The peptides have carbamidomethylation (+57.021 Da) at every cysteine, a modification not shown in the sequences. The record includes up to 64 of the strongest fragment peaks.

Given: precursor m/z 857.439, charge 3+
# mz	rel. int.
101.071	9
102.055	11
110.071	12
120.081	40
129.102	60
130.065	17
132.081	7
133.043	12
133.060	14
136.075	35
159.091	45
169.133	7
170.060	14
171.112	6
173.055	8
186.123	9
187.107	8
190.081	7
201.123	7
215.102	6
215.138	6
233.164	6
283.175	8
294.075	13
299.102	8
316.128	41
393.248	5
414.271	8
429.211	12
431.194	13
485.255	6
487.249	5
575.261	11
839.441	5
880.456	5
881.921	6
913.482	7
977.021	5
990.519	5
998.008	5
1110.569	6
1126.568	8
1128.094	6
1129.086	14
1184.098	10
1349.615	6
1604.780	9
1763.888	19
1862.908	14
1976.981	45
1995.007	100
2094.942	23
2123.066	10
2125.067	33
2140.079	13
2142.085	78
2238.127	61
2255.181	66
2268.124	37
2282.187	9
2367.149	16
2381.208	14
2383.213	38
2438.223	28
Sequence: WEIFPNTFRCVYVRSAIQLGN
ID confidence: probable
Theoretical neutral mass: 2569.2900 Da | Matched intensity: 65% | Protein match: Decorin (Dcn, P28654) | Location: 332-352 | Species: Mus musculus | Residues whose order the peaks leave open: W1-E2, P5-I17
Ion assignments: 101.07 immonium Q, 102.06 immonium E, 120.08 immonium F, 133.04 immonium C(cam), 133.06 y1, 136.08 immonium Y, 159.09 immonium W, 171.11 LG internal, 173.06 y2-NH3, 190.08 y2, 316.13 b2, 429.21 b3, 998.01 y17++, 1128.09 y19++, 1184.10 y20-NH3++, 1976.98 y17-H2O, 1995.01 y17, 2123.07 b17-NH3, 2125.07 y18-NH3, 2140.08 b17, 2142.09 y18, 2238.13 y19-NH3, 2255.18 y19, 2268.12 b18, 2367.15 y20-NH3, 2381.21 b19, 2438.22 b20

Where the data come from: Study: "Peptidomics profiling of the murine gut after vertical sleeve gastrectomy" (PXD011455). Origin (species): Mus musculus. Recorded for this sample: extract: 80% acetonitrile supernatant, HLB solid phase extraction, reduced and alkylated peptides. The workflow contained no protease digestion step. Run on Q Exactive.